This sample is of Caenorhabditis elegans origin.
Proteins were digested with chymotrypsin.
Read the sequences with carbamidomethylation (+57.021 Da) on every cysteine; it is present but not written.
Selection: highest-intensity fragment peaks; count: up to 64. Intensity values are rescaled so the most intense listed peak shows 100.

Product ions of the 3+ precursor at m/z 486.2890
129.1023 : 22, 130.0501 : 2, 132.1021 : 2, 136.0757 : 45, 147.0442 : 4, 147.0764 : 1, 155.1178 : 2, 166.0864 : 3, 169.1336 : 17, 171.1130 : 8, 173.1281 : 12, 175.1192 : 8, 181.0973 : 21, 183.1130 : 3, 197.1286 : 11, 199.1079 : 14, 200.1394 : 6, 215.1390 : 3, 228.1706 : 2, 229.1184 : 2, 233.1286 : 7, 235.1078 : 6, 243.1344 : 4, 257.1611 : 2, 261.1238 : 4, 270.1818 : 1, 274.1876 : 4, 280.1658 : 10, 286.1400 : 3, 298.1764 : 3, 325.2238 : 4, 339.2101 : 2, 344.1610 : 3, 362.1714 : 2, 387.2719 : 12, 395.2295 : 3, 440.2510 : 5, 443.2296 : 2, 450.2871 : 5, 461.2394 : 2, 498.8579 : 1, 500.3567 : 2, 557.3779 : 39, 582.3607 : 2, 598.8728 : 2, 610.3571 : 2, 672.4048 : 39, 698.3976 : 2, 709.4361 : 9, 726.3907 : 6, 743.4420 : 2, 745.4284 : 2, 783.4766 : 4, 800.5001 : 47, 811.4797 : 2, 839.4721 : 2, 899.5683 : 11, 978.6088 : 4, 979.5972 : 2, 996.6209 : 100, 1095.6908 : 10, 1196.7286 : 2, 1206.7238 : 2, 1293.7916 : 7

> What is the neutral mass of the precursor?
Result 1455.845 Da; calc: (m/z − 1.00728) × 3.

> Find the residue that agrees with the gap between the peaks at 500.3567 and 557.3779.
gap=57.0212; residue=glycine (G); residue mass=57.0215

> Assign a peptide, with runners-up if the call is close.
* YPTVPVKDGIIVR 99%

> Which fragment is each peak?
y9 at 996.6209, y7 at 800.5001, immonium Y at 136.0757, y6 at 672.4048, y5 at 557.3779, internal PT-18 at 181.0973, internal VP-28 at 169.1336, internal PT at 199.1079, y3 at 387.2719, internal VP at 197.1286, y8 at 899.5683, y10 at 1095.6908, internal PTV-18 at 280.1658, y1 at 175.1192, internal GI at 171.1130, a2 at 233.1286, y12 at 1293.7916, y8^2 at 450.2871, internal PVKD at 440.2510, b2 at 261.1238, y9-18 at 978.6088, y7-17 at 783.4766, y2 at 274.1876, internal PVK at 325.2238, b3-18 at 344.1610, internal PTV at 298.1764, internal DGI at 286.1400, internal PTVP at 395.2295, b3 at 362.1714, y2-17 at 257.1611, y4 at 500.3567, y11^2 at 598.8728, internal PVKDGI at 610.3571, y9-17 at 979.5972, y11 at 1196.7286, b4-18 at 443.2296, b4 at 461.2394, internal VK at 228.1706

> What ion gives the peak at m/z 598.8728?
The peak at m/z 598.8728 is assigned to y11^2, which represents the last 11 residues (TVPVKDGIIVR), charge 2+.

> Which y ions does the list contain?
y1, y2, y3, y4, y5, y6, y7, y8, y9, y10, y11 and y12.

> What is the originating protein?
C-type lectin domain-containing protein (clec-73, Q9N3W2), residues 249 to 261 (shared; other genes: 1).

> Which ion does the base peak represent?
The identity of the m/z 996.6209 peak is y9: the last 9 residues (PVKDGIIVR), charge 1+.